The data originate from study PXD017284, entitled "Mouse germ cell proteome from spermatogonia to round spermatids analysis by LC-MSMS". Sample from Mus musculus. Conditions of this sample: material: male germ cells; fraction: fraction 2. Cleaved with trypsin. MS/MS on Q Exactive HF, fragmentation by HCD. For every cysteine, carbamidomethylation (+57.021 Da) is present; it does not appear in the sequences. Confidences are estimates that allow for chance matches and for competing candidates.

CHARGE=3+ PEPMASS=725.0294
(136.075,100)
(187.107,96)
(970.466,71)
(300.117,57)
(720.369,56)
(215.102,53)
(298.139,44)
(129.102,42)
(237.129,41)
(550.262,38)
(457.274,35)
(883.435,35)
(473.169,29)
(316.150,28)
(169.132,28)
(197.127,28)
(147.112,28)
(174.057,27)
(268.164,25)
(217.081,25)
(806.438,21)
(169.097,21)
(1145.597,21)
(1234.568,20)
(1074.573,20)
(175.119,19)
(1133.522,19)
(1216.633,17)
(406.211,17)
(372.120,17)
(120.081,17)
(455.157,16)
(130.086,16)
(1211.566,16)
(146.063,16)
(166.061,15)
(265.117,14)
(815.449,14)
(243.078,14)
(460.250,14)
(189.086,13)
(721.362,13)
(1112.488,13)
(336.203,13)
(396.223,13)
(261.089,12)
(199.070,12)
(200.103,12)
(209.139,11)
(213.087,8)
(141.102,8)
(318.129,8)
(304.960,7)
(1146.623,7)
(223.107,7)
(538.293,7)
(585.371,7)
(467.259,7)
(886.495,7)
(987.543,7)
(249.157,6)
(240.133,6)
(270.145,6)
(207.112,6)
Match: (+42.01)-MSETAPVAQAASTATEKPAAAK
ID confidence: confident, 99%
Modified residues: acetylation on the N-terminus
Elemental formula: C91H153N25O34S
Mass error: -3.2 ppm
Explained intensity: 33%
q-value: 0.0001
Protein match: Histone H1.1 (H1-1, P43275)
Residues: 1-22
Observed mass: 2172.066 Da
Order not fixed by the main ion series: E3-A5, P6-Q9, T15-E16, P18-A21
Peaks accounted for:
| m/z | ion |
|---|---|
| 300.12 | internal SET-H2O |
| 129.10 | y1-H2O |
| 457.27 | y5 |
| 473.17 | b4-H2O |
| 147.11 | y1 |
| 174.06 | b1 |
| 268.16 | internal APV |
| 806.44 | y17(2+) |
| 1145.60 | y12 |
| 1074.57 | y11 |
| 1216.63 | y13 |
| 372.12 | b3-H2O |
| 130.09 | y1-NH3 |
| 146.06 | a1 |
| 815.45 | y8 |
| 243.08 | b2-H2O |
| 396.22 | internal PVAQ |
| 261.09 | b2 |
| 318.13 | internal SET |
| 538.29 | internal PVAQAA |
| 585.37 | y6 |
| 467.26 | internal PVAQA |
| 886.50 | y9 |
| 987.54 | y10 |
| 240.13 | internal PAA |
| 270.15 | internal TAP |
Probably co-isolated: DVTYSYGLGSCVK, 2+, precursor 724.84. Ions: b2 215.10, b3 316.15, y3 406.21, y5 550.26, y7 720.37, y8 883.44, y9 970.47, y10 1133.52, y11 1234.57